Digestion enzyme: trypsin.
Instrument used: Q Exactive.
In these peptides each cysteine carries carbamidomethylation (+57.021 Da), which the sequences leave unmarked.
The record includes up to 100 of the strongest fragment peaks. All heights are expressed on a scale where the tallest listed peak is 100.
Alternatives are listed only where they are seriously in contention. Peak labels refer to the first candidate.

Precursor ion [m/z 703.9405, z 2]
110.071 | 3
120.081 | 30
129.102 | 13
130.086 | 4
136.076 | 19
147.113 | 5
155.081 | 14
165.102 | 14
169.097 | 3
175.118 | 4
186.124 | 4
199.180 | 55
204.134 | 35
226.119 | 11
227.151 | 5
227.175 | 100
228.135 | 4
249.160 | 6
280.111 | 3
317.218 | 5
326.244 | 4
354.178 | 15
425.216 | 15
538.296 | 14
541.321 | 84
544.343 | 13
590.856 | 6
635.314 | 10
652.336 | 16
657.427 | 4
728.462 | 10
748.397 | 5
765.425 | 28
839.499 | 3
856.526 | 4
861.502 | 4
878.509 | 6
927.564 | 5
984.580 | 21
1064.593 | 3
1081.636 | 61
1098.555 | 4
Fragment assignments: 147.113 -> y1+ +K, 204.134 -> y2+ +G, 317.218 -> y3+ +I, 544.343 -> y5+ +NL, 657.427 -> y6+ +I, 728.462 -> y7+ +A, 856.526 -> y8+ +Q, 927.564 -> y9+ +A, 984.580 -> y10+ +G, 1081.636 -> y11+ +P, 541.321 -> y11++, 590.856 -> y12++ +V, 227.175 -> b2+ +LL, 326.244 -> b3+ +V, 129.102 -> y1-H2O+, 130.086 -> y1-NH3+, 186.124 -> y2-H2O+, 839.499 -> y8-NH3+, 199.180 -> a2+, 155.081 -> internal-PG, 226.119 -> internal-PGA, 228.135 -> internal-IN, 354.178 -> internal-PGAQ, 425.216 -> internal-PGAQA, 538.296 -> internal-PGAQAI
Proposed sequence: LLVPGAQAINLIGK
Confidence: confident, 99%
Mods: none
Formula: C65H115N17O17
Matched intensity: 76%
Observed mass: 1405.866 Da
Order not shown by the fragments: N10-L11